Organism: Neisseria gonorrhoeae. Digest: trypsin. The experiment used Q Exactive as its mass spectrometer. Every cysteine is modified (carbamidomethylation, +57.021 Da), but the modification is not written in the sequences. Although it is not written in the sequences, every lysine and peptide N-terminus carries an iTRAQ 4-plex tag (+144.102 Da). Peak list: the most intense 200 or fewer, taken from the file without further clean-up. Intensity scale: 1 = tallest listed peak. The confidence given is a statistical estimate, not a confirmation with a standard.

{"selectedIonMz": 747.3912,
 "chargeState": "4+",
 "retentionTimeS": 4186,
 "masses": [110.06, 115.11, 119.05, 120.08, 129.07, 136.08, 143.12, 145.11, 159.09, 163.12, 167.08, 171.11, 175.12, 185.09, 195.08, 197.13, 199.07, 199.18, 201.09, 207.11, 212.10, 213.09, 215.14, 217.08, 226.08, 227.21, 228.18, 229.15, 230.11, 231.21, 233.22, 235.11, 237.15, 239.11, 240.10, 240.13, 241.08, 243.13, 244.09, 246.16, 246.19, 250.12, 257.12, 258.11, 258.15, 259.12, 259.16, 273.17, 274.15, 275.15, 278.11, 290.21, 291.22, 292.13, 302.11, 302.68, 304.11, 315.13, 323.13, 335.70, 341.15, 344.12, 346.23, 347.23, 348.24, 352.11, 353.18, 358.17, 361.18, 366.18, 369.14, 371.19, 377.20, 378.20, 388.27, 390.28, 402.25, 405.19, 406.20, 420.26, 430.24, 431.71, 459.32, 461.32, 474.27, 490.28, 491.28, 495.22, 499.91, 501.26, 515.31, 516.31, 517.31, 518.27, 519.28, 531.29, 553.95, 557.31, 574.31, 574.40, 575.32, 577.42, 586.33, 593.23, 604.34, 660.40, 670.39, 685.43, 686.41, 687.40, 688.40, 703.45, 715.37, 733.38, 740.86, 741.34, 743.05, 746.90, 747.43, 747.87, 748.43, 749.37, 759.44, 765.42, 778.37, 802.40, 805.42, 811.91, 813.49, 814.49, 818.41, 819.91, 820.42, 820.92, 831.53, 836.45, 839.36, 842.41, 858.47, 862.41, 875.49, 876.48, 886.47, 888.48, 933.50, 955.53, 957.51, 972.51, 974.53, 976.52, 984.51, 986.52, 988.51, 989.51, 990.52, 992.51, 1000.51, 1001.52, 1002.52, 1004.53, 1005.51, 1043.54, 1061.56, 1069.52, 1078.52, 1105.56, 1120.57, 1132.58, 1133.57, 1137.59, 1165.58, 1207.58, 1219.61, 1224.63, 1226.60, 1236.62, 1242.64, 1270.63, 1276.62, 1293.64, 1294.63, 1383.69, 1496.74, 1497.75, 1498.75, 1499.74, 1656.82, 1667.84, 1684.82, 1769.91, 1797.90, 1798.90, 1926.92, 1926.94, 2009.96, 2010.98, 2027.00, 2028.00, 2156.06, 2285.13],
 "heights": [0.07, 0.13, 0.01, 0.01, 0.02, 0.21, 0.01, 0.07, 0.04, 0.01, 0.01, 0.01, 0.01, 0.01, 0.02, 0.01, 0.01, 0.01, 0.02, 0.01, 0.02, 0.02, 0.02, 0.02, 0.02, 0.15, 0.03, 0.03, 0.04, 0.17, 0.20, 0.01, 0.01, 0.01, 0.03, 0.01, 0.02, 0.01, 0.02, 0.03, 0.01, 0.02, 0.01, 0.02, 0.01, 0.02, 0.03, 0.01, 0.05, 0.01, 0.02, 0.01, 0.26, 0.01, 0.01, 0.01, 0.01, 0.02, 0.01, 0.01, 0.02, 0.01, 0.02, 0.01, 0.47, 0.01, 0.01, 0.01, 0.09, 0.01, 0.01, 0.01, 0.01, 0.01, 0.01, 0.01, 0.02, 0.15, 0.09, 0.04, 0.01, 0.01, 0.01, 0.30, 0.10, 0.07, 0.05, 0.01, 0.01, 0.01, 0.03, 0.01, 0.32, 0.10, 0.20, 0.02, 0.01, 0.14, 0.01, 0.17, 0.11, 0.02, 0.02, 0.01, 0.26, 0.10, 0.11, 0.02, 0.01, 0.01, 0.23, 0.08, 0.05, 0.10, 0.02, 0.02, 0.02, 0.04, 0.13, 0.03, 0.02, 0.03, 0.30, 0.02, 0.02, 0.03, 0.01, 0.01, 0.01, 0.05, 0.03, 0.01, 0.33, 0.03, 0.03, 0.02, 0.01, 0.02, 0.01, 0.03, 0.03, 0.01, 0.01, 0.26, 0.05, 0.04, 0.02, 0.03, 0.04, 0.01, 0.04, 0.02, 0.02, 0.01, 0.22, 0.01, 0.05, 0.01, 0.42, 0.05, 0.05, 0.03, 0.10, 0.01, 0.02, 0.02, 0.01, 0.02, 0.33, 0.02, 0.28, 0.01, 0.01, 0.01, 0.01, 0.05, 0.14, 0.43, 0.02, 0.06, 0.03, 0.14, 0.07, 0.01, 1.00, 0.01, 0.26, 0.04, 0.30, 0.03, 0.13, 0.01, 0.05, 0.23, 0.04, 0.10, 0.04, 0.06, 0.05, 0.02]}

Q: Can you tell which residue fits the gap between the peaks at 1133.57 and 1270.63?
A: Gap 137.06: histidine (H), residue mass 137.06.

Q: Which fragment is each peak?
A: 291.22 y1 | 348.24 y2 | 461.32 y3 | 574.40 y4 | 703.45 y5 | 273.17 b1 | 660.40 b3 | 875.49 b5 | 1004.53 b6 | 1133.57 b7 | 1270.63 b8 | 1498.75 b10 | 1684.82 b11 | 1797.90 b12 | 1926.94 b13 | 2028.00 b14 | 2156.06 b15 | 1078.52 b15++ | 685.43 y5-H2O | 686.41 y5-NH3 | 813.49 y6-H2O | 814.49 y6-NH3 | 586.33 y9-H2O++ | 986.52 b6-H2O | 740.86 b10-H2O++ | 2009.96 b14-H2O | 2010.98 b14-NH3 | 1005.51 b14-H2O++ | 1069.52 b15-H2O++ | 1242.64 a8 | 1656.82 a11 | 1769.91 a12 | 353.18 QEL-H2O internal | 358.17 TQQ internal | 366.18 HID internal | 371.19 QEL internal | 495.22 EHID internal | 159.09 immonium W | 145.11 intact tag | 115.11 reporter ion | 1798.90 b12 iso1

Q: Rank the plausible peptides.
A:
1. QKDTNEEHIDWLETQQELIGK, probability 0.99

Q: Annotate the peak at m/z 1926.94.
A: Peak at m/z 1926.94, assigned b13: the first 13 residues (QKDTNEEHIDWLE), charge 1+.

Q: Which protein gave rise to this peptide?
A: Bacterioferritin (bfr, A0A1D3EDF4), residues 123 to 143 (shared; other genes: 1).